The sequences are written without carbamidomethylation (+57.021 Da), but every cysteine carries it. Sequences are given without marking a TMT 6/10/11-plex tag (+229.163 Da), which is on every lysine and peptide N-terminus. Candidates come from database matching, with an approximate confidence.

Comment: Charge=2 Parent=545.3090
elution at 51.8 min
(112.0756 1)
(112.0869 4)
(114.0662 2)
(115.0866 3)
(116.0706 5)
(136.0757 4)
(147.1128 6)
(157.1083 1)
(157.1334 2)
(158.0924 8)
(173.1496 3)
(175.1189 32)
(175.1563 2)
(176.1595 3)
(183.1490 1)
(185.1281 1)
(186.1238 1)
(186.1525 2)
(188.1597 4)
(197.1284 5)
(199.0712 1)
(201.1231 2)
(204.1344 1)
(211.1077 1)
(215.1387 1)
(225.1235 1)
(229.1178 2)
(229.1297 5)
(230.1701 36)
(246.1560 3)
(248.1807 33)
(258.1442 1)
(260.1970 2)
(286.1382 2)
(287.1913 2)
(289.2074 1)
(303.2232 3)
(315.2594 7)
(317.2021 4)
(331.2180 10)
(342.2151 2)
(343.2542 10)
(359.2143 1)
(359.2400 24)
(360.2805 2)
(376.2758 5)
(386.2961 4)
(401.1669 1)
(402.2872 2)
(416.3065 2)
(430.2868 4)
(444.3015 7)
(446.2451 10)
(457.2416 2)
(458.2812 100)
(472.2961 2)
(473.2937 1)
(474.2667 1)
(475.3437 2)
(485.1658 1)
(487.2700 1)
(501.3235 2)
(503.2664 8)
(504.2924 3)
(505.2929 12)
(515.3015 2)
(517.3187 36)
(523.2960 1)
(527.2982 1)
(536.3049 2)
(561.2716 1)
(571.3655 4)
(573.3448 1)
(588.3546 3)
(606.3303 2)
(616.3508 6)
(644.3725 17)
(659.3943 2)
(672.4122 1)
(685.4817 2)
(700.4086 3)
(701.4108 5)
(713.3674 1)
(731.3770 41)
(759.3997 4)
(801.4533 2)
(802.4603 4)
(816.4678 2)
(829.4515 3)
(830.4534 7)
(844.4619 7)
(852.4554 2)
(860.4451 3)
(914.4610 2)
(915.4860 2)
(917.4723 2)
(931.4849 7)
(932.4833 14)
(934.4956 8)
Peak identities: 175.1189 y1, 246.1560 y2, 359.2400 y3, 474.2667 y4, 644.3725 y6, 759.3997 y7, 331.2180 b1, 446.2451 b2, 503.2664 b3, 616.3508 b4, 731.3770 b5, 844.4619 b6, 157.1083 y1-H2O, 158.0924 y1-NH3, 229.1297 y2-NH3, 342.2151 y3-NH3, 457.2416 y4-NH3, 713.3674 b5-H2O, 303.2232 a1, 588.3546 a4, 816.4678 a6, 536.3049 parent-H2O²⁺, 286.1382 internal DGI, 401.1669 internal DGID, 112.0869 Imm-R-NH3, 230.1701 tag ion
Assignment: TDGIDLAR
P(correct): 0.99
Other candidates: none in contention
PTMs: only the fixed ones; Chemical formula: C43[13C]4H81N12[15N]O16; Explained intensity: 38%; Cleavages seen: 7 of 7; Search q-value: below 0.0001; Protein: Centriolar coiled-coil protein of 110 kDa (CCP110, O43303); Observed mass: 1088.603 Da; Residues the ladder does not order: none

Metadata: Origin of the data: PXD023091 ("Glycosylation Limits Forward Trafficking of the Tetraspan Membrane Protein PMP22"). The sample originates from Homo sapiens. Cleaved with trypsin. Fragmentation by HCD.